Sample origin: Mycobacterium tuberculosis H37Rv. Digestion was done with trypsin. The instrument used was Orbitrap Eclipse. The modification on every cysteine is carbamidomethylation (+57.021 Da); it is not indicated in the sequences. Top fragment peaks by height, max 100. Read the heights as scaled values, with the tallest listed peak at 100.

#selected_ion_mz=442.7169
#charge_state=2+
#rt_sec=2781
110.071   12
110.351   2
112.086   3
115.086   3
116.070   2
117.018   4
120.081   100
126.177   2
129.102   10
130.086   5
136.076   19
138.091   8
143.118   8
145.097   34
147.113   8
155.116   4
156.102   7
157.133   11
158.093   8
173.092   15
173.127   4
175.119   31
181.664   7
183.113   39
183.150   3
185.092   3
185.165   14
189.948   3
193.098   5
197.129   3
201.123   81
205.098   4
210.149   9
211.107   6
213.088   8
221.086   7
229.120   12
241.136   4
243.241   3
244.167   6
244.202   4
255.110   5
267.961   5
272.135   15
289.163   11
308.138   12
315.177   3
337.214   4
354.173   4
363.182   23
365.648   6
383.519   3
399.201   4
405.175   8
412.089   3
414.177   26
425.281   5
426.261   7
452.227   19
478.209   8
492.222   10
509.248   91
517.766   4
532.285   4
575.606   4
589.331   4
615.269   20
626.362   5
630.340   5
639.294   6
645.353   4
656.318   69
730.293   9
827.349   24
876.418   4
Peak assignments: 175.119 (y1); 289.163 (y2); 452.227 (y3); 509.248 (y4); 656.318 (y5); 229.120 (b2); 158.093 (y1-NH3); 272.135 (y2-NH3); 492.222 (y4-NH3); 639.294 (y5-NH3); 211.107 (b2-H2O); 201.123 (a2); 205.098 (internal FG); 112.086 (immonium R-NH3); 120.081 (immonium F); 136.076 (immonium Y)
Candidates: {"EVFGYNR": "99%"}
Mods: none; Formula: C40H57N11O12; Matched intensity: 51%; Cleavages seen: 5 of 6; Protein match: Prephenate dehydrogenase (tyrA, O69721); Residues: 32-38; Residues whose order the peaks leave open: E1-V2
Probable co-eluting peptide: TAVLDPDHDGMR (3+, m/z 442.87): 173.092 (b2); 363.182 (y3); 478.209 (y4); 615.269 (y5); 730.293 (y6); 827.349 (y7)